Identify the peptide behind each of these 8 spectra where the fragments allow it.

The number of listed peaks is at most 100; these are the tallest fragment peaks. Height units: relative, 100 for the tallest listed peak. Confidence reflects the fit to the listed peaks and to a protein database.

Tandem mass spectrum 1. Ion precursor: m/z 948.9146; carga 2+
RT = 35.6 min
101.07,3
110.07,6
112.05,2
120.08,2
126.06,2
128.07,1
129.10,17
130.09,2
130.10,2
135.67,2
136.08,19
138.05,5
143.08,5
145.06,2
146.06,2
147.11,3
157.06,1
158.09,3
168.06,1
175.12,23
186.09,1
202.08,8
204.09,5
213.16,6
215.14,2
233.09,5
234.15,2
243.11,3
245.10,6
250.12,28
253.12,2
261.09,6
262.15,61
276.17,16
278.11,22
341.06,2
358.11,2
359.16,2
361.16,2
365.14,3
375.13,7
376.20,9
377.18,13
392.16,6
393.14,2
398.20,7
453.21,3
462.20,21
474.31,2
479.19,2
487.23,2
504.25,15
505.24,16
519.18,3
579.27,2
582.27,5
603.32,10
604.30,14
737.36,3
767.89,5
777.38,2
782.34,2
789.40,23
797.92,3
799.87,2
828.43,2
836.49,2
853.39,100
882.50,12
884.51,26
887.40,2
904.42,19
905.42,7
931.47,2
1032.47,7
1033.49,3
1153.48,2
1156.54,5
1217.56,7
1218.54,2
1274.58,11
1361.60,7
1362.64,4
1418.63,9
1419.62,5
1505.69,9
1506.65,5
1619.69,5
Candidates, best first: {"NYNSGSGGQQN[+0.9840]WVQNSR": "probable, 85%", "NYNSGSGGQQNWVQN[+0.9840]SR": "unlikely, 10%"}
Elemental formula: C77H113N27O30 | Theoretical neutral mass: 1895.8147 Da | Observed mass: 1895.815 Da
Fragment assignments (best match): y1 (175.12) | y2 (262.15) | y3 (376.20) | y4 (504.25) | y5 (603.32) | y6 (789.40) | y7 (904.42) | y8 (1032.47) | y10 (1217.56) | y11 (1274.58) | y12 (1361.60) | y13 (1418.63) | y14 (1505.69) | b2 (278.11) | b3 (392.16) | b4 (479.19) | y1-NH3 (158.09) | y3-NH3 (359.16) | y4-NH3 (487.23) | y7-NH3 (887.40) | b2-NH3 (261.09) | b3-NH3 (375.13) | b5-NH3 (519.18) | a2 (250.12) | internal SG (145.06) | internal GQ (186.09) | internal NS (202.08) | internal QN (243.11) | internal YNS (365.14) | immonium Q (101.07) | immonium Y (136.08)

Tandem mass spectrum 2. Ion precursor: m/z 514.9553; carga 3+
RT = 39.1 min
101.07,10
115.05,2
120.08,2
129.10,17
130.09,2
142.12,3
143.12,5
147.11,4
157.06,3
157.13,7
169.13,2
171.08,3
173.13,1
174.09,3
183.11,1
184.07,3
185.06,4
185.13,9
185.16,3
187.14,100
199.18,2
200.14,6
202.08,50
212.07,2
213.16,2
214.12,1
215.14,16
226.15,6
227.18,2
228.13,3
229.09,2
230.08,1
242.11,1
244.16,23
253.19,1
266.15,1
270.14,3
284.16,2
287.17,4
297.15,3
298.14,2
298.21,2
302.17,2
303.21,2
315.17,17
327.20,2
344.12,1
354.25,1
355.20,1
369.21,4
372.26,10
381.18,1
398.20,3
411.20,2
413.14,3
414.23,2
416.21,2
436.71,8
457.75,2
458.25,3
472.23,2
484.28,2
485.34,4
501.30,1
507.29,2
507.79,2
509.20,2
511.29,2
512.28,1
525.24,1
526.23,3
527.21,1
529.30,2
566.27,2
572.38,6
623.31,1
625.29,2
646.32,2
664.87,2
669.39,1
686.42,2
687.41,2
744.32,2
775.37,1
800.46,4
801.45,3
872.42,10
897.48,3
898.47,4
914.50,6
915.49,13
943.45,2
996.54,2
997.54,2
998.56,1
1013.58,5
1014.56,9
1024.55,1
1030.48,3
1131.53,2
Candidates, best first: {"TLSNIVN[+0.9840]NNSIKPK": "possible, 50%", "TLSNIVNN[+0.9840]NSIKPK": "unlikely, 35%", "TLSNIVNNN[+0.9840]SIKPK": "unlikely, 10%"}
Observed mass: 1541.844 Da
Fragment assignments (best match): y1 (147.11) | y2 (244.16) | y3 (372.26) | y4 (485.34) | y5 (572.38) | y6 (686.42) | y7 (800.46) | y8 (915.49) | y8²⁺ (458.25) | y9 (1014.56) | y9²⁺ (507.79) | y12²⁺ (664.87) | b2 (215.14) | b3 (302.17) | b4 (416.21) | b5 (529.30) | y1-H2O (129.10) | y1-NH3 (130.09) | y2-H2O (226.15) | y3-H2O (354.25) | y6-NH3 (669.39) | y8-H2O (897.48) | y8-NH3 (898.47) | y9-H2O (996.54) | y9-NH3 (997.54) | b3-H2O (284.16) | b4-H2O (398.20) | b5-H2O (511.29) | a2 (187.14) | a5 (501.30) | internal SN-CO (174.09) | internal SN-H2O (184.07) | internal IV-CO (185.16) | internal NI-CO (200.14) | internal SN (202.08) | internal IV (213.16) | internal NI (228.13) | internal NN (229.09) | internal N[+0.9840]N (230.08) | internal LSN-H2O (297.15) | internal LSN (315.17) | internal NIV (327.20) | internal N[+0.9840]NN (344.12) | internal SNIV (414.23)

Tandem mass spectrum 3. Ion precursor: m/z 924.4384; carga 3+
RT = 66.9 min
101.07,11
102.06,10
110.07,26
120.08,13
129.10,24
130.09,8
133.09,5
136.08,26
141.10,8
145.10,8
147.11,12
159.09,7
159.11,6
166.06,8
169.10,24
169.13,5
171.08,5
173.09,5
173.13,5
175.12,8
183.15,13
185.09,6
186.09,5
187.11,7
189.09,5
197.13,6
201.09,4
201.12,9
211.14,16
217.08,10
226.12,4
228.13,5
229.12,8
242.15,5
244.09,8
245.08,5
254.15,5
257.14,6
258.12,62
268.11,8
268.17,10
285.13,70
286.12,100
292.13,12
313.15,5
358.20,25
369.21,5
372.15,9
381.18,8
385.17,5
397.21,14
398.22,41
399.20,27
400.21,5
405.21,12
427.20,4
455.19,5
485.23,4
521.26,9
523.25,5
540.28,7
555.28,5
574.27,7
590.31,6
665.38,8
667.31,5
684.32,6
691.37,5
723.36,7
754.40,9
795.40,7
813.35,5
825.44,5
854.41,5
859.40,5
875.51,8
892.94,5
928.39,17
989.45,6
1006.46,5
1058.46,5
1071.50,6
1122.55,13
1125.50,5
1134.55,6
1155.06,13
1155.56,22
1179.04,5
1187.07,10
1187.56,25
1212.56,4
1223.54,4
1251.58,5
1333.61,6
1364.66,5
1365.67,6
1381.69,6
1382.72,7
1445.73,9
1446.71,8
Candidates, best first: unidentified
Observed mass: 2770.293 Da

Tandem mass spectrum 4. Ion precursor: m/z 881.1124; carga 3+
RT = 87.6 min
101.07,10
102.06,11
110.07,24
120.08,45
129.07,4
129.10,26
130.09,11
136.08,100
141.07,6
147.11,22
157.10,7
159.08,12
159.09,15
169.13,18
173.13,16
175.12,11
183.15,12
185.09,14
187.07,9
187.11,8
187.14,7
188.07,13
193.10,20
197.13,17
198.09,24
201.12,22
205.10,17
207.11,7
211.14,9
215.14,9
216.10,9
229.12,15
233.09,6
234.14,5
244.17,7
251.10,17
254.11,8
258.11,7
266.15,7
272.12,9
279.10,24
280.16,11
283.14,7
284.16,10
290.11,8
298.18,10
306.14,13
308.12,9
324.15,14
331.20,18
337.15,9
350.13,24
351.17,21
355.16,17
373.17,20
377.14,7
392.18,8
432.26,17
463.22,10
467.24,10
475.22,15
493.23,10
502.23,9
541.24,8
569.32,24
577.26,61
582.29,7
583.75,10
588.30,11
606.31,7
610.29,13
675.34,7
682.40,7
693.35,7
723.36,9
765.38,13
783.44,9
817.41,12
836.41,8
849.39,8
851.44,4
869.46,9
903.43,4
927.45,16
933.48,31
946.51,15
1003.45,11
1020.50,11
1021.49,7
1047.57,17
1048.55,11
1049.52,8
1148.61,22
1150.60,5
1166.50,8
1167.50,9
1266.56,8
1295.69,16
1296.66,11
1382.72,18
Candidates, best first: {"N[+0.9840]YALFIGDTVLVGEQSPASVM[+15.9949]TPSK": "probable, 90%"}
Elemental formula: C117H185N27O40S | Theoretical neutral mass: 2640.2993 Da | Observed mass: 2640.315 Da
Fragment assignments: y1 (147.11) | y2 (234.14) | y3 (331.20) | y7 (765.38) | y8 (836.41) | y9 (933.48) | y9²⁺ (467.24) | y10 (1020.50) | b2 (279.10) | b3 (350.13) | b4 (463.22) | b5 (610.29) | b6 (723.36) | y1-H2O (129.10) | y1-NH3 (130.09) | y3-H2O²⁺ (157.10) | a2 (251.10) | a5 (582.29) | internal GDTV (373.17) | immonium Q (101.07) | immonium E (102.06) | immonium F (120.08) | immonium Y (136.08)

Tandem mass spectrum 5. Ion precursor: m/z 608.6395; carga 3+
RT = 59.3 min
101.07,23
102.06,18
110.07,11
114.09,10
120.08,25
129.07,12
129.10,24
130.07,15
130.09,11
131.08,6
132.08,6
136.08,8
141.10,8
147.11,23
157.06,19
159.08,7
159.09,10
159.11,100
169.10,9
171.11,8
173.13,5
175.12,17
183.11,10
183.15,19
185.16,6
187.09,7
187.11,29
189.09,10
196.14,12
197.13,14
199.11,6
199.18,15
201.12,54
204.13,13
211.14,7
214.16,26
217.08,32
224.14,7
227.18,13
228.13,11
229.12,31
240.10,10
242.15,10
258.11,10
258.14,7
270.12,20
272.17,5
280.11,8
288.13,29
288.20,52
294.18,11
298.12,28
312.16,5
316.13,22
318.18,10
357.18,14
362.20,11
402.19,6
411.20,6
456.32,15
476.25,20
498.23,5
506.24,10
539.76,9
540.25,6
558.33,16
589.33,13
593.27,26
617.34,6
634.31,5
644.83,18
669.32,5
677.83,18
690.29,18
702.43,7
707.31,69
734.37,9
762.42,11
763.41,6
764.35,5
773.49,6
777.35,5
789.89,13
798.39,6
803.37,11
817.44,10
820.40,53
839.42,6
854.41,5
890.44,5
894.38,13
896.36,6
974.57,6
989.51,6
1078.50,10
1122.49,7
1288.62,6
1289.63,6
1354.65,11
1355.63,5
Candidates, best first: {"VEQISAEDIDLINSQK with a sodium ion in place of a proton (+21.982 Da) (unlocalised)": "probable, 90%"}
Observed mass: 1822.897 Da
Fragment assignments: y1 (147.11) | y3 (362.20) | y4 (476.25) | y5 (589.33) | y7 (817.44) | y11²⁺ (634.31) | y12 (1354.65) | y12²⁺ (677.83) | y13²⁺ (734.37) | y14²⁺ (798.39) | b2 (229.12) | b3 (357.18) | b8 (894.38) | b10 (1122.49) | y1-H2O (129.10) | y1-NH3 (130.09) | y2-NH3 (258.14) | y12-NH3²⁺ (669.32) | y14-NH3²⁺ (789.89) | y15-NH3²⁺ (854.41) | a2 (201.12) | immonium Q (101.07) | immonium E (102.06)

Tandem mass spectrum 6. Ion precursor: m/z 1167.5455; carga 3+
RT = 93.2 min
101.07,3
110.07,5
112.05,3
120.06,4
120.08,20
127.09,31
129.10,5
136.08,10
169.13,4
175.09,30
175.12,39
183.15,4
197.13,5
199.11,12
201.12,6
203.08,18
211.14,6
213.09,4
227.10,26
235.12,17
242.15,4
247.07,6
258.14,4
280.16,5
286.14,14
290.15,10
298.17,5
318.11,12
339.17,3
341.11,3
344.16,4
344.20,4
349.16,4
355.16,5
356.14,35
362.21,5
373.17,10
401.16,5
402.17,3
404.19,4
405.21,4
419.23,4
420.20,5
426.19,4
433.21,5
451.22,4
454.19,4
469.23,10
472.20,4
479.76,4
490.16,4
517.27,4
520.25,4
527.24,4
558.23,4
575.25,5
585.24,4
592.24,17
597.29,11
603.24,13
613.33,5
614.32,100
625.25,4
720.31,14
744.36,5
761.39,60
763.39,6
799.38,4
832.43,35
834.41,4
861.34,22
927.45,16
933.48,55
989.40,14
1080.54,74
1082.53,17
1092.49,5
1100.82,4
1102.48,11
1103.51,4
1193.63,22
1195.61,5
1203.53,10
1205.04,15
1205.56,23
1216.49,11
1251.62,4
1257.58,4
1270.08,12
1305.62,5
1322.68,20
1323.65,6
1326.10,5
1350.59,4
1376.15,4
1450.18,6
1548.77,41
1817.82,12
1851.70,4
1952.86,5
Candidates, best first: {"AMDN[+0.9840]GLFTLGAPHNAGDGPDPEEIFTAFPINDR": "probable, 90%"}
Elemental formula: C154H226N40O52S | Theoretical neutral mass: 3499.5990 Da | Observed mass: 3499.615 Da
Fragment assignments: y1 (175.12) | y2 (290.15) | y3 (404.19) | y4 (517.27) | y5 (614.32) | y6 (761.39) | y7 (832.43) | y8 (933.48) | y9 (1080.54) | y10 (1193.63) | y11 (1322.68) | y13 (1548.77) | y26²⁺ (1376.15) | b2 (203.08) | b3 (318.11) | b5 (490.16) | b6 (603.24) | b11 (1092.49) | b20 (1952.86) | y5-NH3 (597.29) | y6-NH3 (744.36) | b6-H2O (585.24) | b26-H2O²⁺ (1326.10) | a2 (175.09) | a6 (575.25) | internal PI-CO (183.15) | internal PE-CO (199.11) | internal PI (211.14) | internal PD (213.09) | internal PE (227.10) | internal PH (235.12) | internal LGA (242.15) | internal MD (247.07) | internal N[+0.9840]GL (286.14) | internal LFT-H2O (344.20) | internal PHN (349.16) | internal PEE (356.14) | internal LFT (362.21) | internal DN[+0.9840]GL (401.16) | internal GLFT (419.23) | internal APHN (420.20) | internal N[+0.9840]GLF (433.21) | internal PEEI (469.23) | immonium H (110.07) | immonium F (120.08)

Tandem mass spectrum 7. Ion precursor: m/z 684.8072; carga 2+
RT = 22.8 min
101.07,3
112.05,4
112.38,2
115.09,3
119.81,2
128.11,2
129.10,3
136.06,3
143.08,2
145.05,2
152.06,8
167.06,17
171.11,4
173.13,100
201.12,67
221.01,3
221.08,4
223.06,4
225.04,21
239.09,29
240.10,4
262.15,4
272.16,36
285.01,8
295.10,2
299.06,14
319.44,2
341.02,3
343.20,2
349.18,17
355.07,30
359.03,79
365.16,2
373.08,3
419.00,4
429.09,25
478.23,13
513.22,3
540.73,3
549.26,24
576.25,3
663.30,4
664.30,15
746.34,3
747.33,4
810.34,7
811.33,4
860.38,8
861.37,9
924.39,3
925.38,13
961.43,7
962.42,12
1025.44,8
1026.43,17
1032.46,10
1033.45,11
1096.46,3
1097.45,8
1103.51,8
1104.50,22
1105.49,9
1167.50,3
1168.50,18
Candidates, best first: {"TVAATNM[+15.9949]N[+0.9840]AESSR": "probable, 85%", "TVAATN[+0.9840]M[+15.9949]NAESSR": "unlikely, 15%"}
Elemental formula: C52H89N17O24S | Theoretical neutral mass: 1367.5987 Da | Observed mass: 1367.600 Da
Fragment assignments (best match): y2 (262.15) | y3 (349.18) | y4 (478.23) | y5 (549.26) | y6 (664.30) | y7 (811.33) | y8 (925.38) | y9 (1026.43) | y10 (1097.45) | y11 (1168.50) | b2 (201.12) | b3 (272.16) | b4 (343.20) | y7-CH4SO (747.33) | y8-CH4SO (861.37) | y9-CH4SO (962.42) | y10-NH3²⁺ (540.73) | y11-CH4SO (1104.50) | a2 (173.13) | internal AA-CO (115.09) | internal AA (143.08) | internal VA (171.11)

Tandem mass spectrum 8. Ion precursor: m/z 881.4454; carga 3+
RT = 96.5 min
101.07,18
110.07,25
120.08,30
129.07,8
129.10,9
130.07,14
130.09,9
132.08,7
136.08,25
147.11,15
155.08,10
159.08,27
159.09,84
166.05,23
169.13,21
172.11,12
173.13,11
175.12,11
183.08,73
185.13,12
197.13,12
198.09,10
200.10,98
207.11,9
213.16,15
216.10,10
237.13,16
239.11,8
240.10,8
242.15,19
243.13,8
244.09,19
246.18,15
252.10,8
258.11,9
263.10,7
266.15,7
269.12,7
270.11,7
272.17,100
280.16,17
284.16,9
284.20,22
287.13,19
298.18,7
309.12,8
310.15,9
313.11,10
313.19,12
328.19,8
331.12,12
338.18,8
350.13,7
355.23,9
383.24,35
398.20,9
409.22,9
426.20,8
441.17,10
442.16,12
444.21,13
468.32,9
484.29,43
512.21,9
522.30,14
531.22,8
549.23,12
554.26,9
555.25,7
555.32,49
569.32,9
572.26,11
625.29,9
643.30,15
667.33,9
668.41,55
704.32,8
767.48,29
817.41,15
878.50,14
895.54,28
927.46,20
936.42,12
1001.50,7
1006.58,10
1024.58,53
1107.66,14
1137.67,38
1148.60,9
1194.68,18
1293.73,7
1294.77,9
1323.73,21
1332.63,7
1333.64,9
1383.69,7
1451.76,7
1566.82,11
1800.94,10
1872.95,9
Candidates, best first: {"AQSGN[+0.9840]ALQASFDQWLEQVLATHVK": "confident, 99%"}
Elemental formula: C117H180N32O38 | Theoretical neutral mass: 2641.3136 Da | Observed mass: 2641.314 Da
Fragment assignments: y1 (147.11) | y2 (246.18) | y3 (383.24) | y4 (484.29) | y5 (555.32) | y6 (668.41) | y7 (767.48) | y8 (895.54) | y9 (1024.58) | y10 (1137.67) | y11 (1323.73) | y13 (1566.82) | y15 (1800.94) | b2 (200.10) | b3 (287.13) | b7 (643.30) | y1-H2O (129.10) | y1-NH3 (130.09) | y8-NH3 (878.50) | y9-H2O (1006.58) | b2-NH3 (183.08) | b3-H2O (269.12) | b3-NH3 (270.11) | b5-H2O (441.17) | b5-NH3 (442.16) | b6-H2O (512.21) | b7-H2O (625.29) | a2 (172.11) | internal AS (159.08) | internal AL (185.13) | internal QS-H2O (198.09) | internal VL (213.16) | internal QS (216.10) | internal HV (237.13) | internal TH (239.11) | internal EQ-H2O (240.10) | internal LQ (242.15) | internal LE (243.13) | internal DQ (244.09) | internal EQ (258.11) | internal FD (263.10) | internal VLA (284.20) | internal ATH (310.15) | internal ALQ (313.19) | internal SGN[+0.9840]A (331.12) | internal THV (338.18) | internal SFD (350.13) | internal ATHV (409.22) | immonium Q (101.07) | immonium H (110.07) | immonium F (120.08) | immonium W (159.09)

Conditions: The sample was prepared from Drosophila melanogaster. Proteins were subjected to digestion with trypsin. Mass spectrometer: Q Exactive. Fragmentation method: HCD.